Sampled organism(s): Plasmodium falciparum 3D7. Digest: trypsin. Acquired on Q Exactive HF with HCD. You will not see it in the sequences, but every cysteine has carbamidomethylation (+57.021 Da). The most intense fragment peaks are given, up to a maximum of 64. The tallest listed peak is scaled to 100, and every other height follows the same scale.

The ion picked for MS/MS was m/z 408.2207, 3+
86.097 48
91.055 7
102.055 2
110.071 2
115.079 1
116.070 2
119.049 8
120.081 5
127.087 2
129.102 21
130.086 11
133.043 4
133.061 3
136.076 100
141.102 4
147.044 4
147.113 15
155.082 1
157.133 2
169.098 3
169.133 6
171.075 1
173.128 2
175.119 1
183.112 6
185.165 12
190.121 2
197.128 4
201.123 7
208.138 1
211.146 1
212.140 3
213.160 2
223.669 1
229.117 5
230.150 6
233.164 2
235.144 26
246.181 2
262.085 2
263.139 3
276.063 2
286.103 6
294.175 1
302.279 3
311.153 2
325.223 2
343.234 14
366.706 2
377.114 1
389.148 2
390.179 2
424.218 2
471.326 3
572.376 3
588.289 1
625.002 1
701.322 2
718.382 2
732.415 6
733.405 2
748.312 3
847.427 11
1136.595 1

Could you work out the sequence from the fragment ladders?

A precursor at m/z 408.2207 with charge 3+ means a neutral mass of 1221.640 Da.

y ladder as read from the C-terminus, with water plus a proton (19.018) as the base:
y1 147.113: +128.095 = K
y2 246.181: +99.068 = V
y3 343.234: +97.053 = P
y4 471.326: +128.092 = K
y5 572.376: +101.050 = T
y6 732.415: +160.039 = C(+57.02)
y7 847.427: +115.012 = D
Last y -> MH+ (whole peptide): 375.22 = a gap, left open

So far the sequence reads <gap 375.22>DCTKPVK, with masses in place of the unread parts.

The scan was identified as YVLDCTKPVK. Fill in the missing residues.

375.22: YVL, 375.216 by calculation
Its calculated mass is 1221.643 Da, and the precursor gives 1221.640.

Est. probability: 0.99
Labelled peaks: 86.097 = L/I immonium, 115.079 = y2-NH3++, 129.102 = y1-H2O+, 130.086 = y1-NH3+, 133.043 = C(cam) immonium, 136.076 = Y immonium, 147.113 = y1+, 169.133 = internal PV-CO, 185.165 = internal VL-CO, 197.128 = internal PV, 201.123 = internal LD-CO, 212.140 = internal TK-H2O, 213.160 = internal VL, 229.117 = internal LD, 230.150 = internal TK, 235.144 = a2+, 246.181 = y2+, 262.085 = internal CT, 263.139 = b2+, 276.063 = internal DC, 325.223 = y3-H2O+, 343.234 = y3+, 366.706 = y6++, 377.114 = internal DCT, 389.148 = internal LDC, 390.179 = internal CTK, 424.218 = y7++, 471.326 = y4+, 572.376 = y5+, 732.415 = y6+, 847.427 = y7+